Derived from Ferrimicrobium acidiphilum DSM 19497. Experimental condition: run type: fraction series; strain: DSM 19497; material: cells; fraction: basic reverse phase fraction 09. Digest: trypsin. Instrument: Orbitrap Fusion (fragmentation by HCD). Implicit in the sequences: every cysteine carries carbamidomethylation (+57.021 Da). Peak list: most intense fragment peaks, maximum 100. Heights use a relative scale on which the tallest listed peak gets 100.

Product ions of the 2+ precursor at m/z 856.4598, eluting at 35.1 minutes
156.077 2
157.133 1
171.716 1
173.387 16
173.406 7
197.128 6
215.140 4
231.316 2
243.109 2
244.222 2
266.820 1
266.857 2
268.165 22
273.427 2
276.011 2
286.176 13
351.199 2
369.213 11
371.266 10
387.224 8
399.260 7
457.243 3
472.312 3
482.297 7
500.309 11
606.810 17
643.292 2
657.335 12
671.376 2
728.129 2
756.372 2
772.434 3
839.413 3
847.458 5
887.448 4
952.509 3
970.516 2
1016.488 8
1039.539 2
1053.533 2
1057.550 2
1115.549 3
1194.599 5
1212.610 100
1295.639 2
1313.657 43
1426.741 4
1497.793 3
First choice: LTAITPVEDTTLTLSH, probability 99%
Monoisotopic mass: 1710.9040 Da
Mass error: +0.6 ppm
Cleavages seen: 11 of 15
Taxon: Ferrimicrobium acidiphilum
Neutral mass: 1710.905 Da
Specificity: one end was not made by the enzyme
Assignments: [(156.077, "y1"), (197.128, "b2-H2O"), (215.140, "b2"), (243.109, "y2"), (268.165, "b3-H2O"), (286.176, "b3"), (371.266, "a4"), (387.224, "internal-TAIT"), (399.260, "b4"), (457.243, "y4"), (472.312, "a5"), (482.297, "b5-H2O"), (500.309, "b5"), (606.810, "y11^2"), (643.292, "internal-PVEDTT"), (657.335, "y12^2"), (671.376, "y6"), (847.458, "p-H2O^2"), (887.448, "y8"), (1016.488, "y9"), (1115.549, "y10"), (1194.599, "y11-H2O"), (1212.610, "y11"), (1295.639, "y12-H2O"), (1313.657, "y12"), (1426.741, "y13"), (1497.793, "y14")]